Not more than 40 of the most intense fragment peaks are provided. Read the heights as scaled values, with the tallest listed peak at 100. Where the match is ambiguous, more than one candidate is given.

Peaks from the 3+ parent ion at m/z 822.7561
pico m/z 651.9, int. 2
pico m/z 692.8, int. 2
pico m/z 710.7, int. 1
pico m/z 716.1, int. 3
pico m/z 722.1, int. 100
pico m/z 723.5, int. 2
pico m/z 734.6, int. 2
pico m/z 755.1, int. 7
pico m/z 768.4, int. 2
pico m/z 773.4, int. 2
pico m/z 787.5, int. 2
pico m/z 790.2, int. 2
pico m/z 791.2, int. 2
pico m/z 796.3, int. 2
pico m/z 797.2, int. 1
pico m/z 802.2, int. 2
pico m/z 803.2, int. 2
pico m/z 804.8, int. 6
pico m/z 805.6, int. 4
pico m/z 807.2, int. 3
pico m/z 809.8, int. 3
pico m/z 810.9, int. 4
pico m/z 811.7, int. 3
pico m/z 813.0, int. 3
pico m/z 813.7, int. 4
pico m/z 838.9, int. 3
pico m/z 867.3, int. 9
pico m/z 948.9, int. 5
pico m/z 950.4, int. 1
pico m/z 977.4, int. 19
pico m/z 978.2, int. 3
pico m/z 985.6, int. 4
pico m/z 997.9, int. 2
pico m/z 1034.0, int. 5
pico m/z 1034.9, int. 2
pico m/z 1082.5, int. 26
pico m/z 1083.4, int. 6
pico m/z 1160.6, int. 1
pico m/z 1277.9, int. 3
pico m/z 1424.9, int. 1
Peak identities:
651.9	y18+++
722.1	y20+++
809.8	y14++
867.3	y16++
977.4	y18++
1082.5	b11 or b21++
Suggested sequence: FGVPLGYGGPHAAFLATSQEYKR
Probability correct: 90%
Could also be: none
Formula: C115H168N30O31 | Residues whose order the peaks leave open: F1-V3, P4-L5, G6-Y7, P10-R23

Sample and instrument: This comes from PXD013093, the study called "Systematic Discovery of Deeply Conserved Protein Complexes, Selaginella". The sample was taken from Selaginella moellendorffii. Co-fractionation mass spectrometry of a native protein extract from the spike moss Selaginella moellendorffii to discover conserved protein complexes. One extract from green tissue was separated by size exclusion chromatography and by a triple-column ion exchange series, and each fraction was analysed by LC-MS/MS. The protein sample was treated with trypsin for digestion. Acquired on Orbitrap Fusion Lumos. Fragment tolerance: 0.5 m/z.